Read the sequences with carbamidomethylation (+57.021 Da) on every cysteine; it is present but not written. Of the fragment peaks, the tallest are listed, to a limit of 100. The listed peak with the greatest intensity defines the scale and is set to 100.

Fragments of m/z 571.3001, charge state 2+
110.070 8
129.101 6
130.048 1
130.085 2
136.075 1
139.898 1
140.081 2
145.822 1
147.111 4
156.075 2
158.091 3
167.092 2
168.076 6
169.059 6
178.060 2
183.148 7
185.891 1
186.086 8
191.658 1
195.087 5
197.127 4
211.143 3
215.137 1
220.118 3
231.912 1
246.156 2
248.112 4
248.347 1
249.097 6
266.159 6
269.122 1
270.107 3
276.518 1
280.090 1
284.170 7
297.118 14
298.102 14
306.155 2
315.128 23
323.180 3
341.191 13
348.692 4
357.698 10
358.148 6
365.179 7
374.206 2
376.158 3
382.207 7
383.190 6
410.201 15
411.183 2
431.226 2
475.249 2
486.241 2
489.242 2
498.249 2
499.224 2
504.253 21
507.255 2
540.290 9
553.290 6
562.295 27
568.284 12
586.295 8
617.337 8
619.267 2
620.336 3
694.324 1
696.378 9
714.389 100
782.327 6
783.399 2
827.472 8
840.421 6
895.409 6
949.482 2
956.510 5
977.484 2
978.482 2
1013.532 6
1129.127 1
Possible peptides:
* QGEIPIYGHK	99%
Mods: none
Chemical formula: C52H80N14O15
Calculated monoisotopic mass: 1140.5928 Da
Precursor mass error: -6.2 ppm
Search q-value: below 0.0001
Source protein: Beta-lactamase domain protein (Fjoh_2442, A5FH55)
Residues: 93-102
Protein's organism: Flavobacterium johnsoniae
Fragment annotation:
ion	m/z
immonium H	110.070
y1-H2O	129.101
y1-NH3	130.085
immonium Y	136.075
y1	147.111
a2	158.091
int GH-CO	167.092
b2-H2O	168.076
b2-NH3	169.059
int IP-CO	183.148
b2	186.086
int GH	195.087
int IP	211.143
y2-H2O	266.159
y2	284.170
b3-H2O	297.118
b3-NH3	298.102
b3	315.128
y3-H2O	323.180
y3	341.191
y6²⁺	357.698
int YGH	358.148
int PIY	374.206
b4-H2O	410.201
b4-NH3	411.183
int PIYG	431.226
y4-H2O	486.241
b9-H2O²⁺	489.242
b9²⁺	498.249
y4	504.253
b5-H2O	507.255
precursor-H2O²⁺	562.295
int PIYGH	568.284
y5	617.337
b6-H2O	620.336
y6	714.389
b7-H2O	783.399
y7	827.472
b8-H2O	840.421
y8	956.510
b9-H2O	977.484
b9-H2O iso1	978.482
y9	1013.532

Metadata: Sample from Flavobacterium johnsoniae UW101. The sample: strain: UW101; material: soluble fraction; extract: SDS-PAGE gel bands, trypsin digest. Enzyme: trypsin. Which instrument? Orbitrap Fusion Lumos.